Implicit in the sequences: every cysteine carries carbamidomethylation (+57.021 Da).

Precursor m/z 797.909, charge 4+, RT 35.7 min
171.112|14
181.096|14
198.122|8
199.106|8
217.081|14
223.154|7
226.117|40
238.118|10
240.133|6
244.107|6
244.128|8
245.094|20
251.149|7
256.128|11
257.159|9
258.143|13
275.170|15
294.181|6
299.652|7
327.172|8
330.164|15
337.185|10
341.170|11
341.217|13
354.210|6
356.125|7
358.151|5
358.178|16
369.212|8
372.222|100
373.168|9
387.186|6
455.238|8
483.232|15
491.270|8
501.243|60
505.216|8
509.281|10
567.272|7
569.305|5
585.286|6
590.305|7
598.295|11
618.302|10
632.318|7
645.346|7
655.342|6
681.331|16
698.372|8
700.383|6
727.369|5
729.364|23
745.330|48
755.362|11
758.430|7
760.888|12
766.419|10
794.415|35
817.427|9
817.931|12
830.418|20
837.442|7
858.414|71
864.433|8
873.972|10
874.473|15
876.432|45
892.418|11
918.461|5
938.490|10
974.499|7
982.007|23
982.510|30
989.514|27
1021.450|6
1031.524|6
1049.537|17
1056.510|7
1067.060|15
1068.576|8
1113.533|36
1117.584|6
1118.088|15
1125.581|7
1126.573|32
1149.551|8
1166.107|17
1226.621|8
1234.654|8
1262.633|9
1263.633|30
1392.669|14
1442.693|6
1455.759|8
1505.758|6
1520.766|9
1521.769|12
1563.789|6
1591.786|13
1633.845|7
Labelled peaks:
y2 275.170
y3 372.222
y4 509.281
y6 729.364
y7 876.432
y8 989.514
y9 1126.573
y10 1263.633
y10++ 632.318
y11 1392.669
y12 1520.766
y12++ 760.888
y13 1633.845
y13++ 817.427
y14++ 873.972
y15++ 938.490
y16++ 982.007
y18++ 1067.060
y19++ 1117.584
y20++ 1166.107
b4 501.243
b5 598.295
b5++ 299.652
b6 745.330
b6++ 373.168
b7 858.414
b9 1056.510
b10 1113.533
b11 1226.621
b13 1442.693
b26++ 1521.769
y2-H2O 257.159
y2-NH3 258.143
y3-H2O 354.210
y4-H2O 491.270
b4-H2O 483.232
b6-CH4SO 681.331
b7-CH4SO 794.415
b10-CH4SO 1049.537
a7 830.418
GI internal 171.112
PT-H2O internal 181.096
PQ-CO internal 198.122
PT internal 199.106
SE internal 217.081
HL-CO internal 223.154
PQ internal 226.117
PTG-H2O internal 238.118
GW internal 244.107
PM(ox) internal 245.094
HL internal 251.149
PTG internal 256.128
ISE internal 330.164
GYH internal 358.151
PM(ox)L internal 358.178
LPTG internal 369.212
GISE internal 387.186
HLFG internal 455.238
FGYH internal 505.216
PTGISE internal 585.286
y13++ iso1 817.931
y14++ iso1 874.473
y16++ iso1 982.510
y19++ iso1 1118.088
Candidate peptides:
1. KGWEPM(ox)LPTGISEIIKEHHLFGYHPQK, near certain, 99%
PTMs: oxidation on M6 | Molecular formula: C148H222N38O39S | Explained intensity: 80% | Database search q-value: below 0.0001 | Protein: Nicotinate-nucleotide adenylyltransferase (Fjoh_2441, A5FH54) | Species: Flavobacterium johnsoniae | Order not fixed by the main ion series: K1-E4, G22-Y23

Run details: The sample was obtained from Flavobacterium johnsoniae UW101. Conditions of this sample: strain: UW101; material: soluble fraction; extract: SDS-PAGE gel bands, trypsin digest. The protein sample was treated with trypsin for digestion. Instrument used: Orbitrap Fusion Lumos.